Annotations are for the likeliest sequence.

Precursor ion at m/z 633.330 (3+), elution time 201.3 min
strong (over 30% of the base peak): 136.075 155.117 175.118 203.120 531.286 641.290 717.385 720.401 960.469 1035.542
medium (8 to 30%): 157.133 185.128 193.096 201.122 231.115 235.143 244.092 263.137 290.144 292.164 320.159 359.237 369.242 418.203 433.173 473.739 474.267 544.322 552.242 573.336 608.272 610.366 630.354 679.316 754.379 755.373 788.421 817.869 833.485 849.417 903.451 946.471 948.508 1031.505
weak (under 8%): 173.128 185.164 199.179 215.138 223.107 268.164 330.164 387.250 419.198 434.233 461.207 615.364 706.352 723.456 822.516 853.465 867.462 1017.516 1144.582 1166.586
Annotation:
175.118  y1
290.144  y2
418.203  y3
531.286  y4
630.354  y5
717.385  y6
788.421  y7
903.451  y8
960.469  y9
1031.505  y10
1144.582  y11
320.159  b2
641.290  b5
754.379  b6
867.462  b7
552.242  b4-H2O
193.096  a1
292.164  a2
244.092  int AGD
136.075  immonium Y
Call: (cam)-YVSYALLAGDASVLQDR
Posterior probability: 0.70
Lower-ranked matches: another sequence or form (prob. 0.30)
Precursor neutral mass: 1896.968 Da

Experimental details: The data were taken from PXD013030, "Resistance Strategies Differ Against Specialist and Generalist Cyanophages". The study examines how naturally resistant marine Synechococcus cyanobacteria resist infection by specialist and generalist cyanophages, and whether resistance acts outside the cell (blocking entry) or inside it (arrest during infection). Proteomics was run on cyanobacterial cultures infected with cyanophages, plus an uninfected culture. Sample details: organism: Synechococcus; treatment: cyanophage infection. Enzymatic digestion was performed using trypsin. Instrument used: Q Exactive. Fragmentation used: HCD.